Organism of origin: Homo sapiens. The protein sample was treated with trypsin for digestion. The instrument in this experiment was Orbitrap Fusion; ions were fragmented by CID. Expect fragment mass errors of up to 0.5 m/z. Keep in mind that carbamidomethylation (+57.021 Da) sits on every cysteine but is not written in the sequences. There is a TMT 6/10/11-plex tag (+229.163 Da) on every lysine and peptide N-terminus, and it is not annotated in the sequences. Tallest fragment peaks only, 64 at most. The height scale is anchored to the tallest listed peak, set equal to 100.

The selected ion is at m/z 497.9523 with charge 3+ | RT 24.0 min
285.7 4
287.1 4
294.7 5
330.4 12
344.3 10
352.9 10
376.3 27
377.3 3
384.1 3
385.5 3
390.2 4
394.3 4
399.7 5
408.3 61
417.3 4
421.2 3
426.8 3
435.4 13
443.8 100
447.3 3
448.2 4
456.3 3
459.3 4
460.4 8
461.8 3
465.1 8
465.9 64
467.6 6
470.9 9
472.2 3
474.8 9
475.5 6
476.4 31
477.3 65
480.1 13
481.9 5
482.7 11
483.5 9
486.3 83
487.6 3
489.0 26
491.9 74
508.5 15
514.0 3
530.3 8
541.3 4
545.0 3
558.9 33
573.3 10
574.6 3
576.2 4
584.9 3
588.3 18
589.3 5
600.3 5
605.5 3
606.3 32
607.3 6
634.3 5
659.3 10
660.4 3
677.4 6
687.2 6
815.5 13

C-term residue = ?
Lysine, i.e. K.

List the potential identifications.
ETLNQAETK
Probability: 99%
Also possible: -

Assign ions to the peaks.
330.4 y4-H2O++
344.3 b4++
376.3 y1
377.3 y1 M+1
408.3 b5++
443.8 b6++
459.3 y2-H2O
477.3 y2
491.9 parent-H2O+++
558.9 b8++
573.3 b3
588.3 y3-H2O
606.3 y3
607.3 y3 M+1
677.4 y4
815.5 b5

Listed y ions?
y1, y2, y3 and y4.

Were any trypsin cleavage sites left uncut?
None were missed.

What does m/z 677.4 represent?
The ion y4 accounts for m/z 677.4: the last 4 residues (AETK), charge 1+.

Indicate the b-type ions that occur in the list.
b3, b4, b5, b6 and b8.